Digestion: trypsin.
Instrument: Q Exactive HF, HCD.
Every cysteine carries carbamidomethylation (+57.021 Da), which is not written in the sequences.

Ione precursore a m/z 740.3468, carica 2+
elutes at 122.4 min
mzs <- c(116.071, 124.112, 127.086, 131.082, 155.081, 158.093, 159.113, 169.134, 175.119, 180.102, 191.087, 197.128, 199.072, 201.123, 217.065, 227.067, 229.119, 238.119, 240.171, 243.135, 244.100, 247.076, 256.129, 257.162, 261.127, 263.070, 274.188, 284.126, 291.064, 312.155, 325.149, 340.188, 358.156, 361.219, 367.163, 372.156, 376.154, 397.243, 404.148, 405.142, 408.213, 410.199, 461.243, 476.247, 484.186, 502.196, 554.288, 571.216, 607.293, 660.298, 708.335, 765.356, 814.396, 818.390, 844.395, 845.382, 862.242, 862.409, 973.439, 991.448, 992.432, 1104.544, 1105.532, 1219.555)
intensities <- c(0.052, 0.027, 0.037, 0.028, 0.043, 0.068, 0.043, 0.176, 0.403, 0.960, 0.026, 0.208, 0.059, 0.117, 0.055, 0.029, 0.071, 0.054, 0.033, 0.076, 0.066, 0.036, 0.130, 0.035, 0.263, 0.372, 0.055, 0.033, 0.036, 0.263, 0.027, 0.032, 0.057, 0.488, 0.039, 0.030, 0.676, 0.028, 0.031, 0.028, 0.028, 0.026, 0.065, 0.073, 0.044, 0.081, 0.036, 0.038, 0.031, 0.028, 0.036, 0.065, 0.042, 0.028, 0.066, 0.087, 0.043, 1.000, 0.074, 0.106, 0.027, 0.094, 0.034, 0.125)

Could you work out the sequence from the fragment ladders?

The precursor at m/z 740.3468, charge 2+, has a neutral mass of 1478.679 Da.

In the y series, reading runs from the C-terminus and begins at water plus a proton (19.018):
y1 175.119: +156.101 = R
y2 274.188: +99.069 = V
y3 361.219: +87.031 = S
y4 476.247: +115.028 = D
y5 607.293: +131.046 = M
y6 708.335: +101.042 = T
y7 765.356: +57.021 = G
y8 862.409: +97.053 = P
y9 991.448: +129.039 = E
y10 1104.544: +113.096 = L/I
y11 1219.555: +115.011 = D
Last y -> MH+ (whole peptide): 260.13 = possibly L/I + M(+15.99), or P + Y

Start at 1.007 (a proton) and follow the b series from the N-terminus:
b2 261.127: +260.120 = possibly L/I + M(+15.99), or P + Y
b3 376.154: +115.027 = D

Sequence with mass gaps: <gap 260.120>DLEPGTMDSVR. L stands for leucine or isoleucine, which have the same mass.

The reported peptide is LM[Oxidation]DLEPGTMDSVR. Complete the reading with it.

LM[Oxidation] weighs 260.119, for the gap of 260.120.
The peptide's calculated mass is 1478.675 Da.

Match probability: 99%
Peak assignments:
int(PG-CO): 127.086
int(PG): 155.081
y1-NH3: 158.093
y1: 175.119
b2-CH4SO: 197.128
int(DL-CO): 201.123
int(DL): 229.119
int(PGT-H2O): 238.119
int(LE): 243.135
int(MD): 247.076
int(PGT): 256.129
y2-NH3: 257.162
b2: 261.127
int(M[Oxidation]D): 263.070
y2: 274.188
int(EPG): 284.126
b3-CH4SO: 312.155
int(LEP): 340.188
y3: 361.219
b3: 376.154
int(GTMD): 405.142
y4: 476.247
int(PGTMD): 502.196
y5: 607.293
y6: 708.335
y7: 765.356
y8-H2O: 844.395
y8-NH3: 845.382
y8: 862.409
y9-H2O: 973.439
y9: 991.448
y10: 1104.544
y11: 1219.555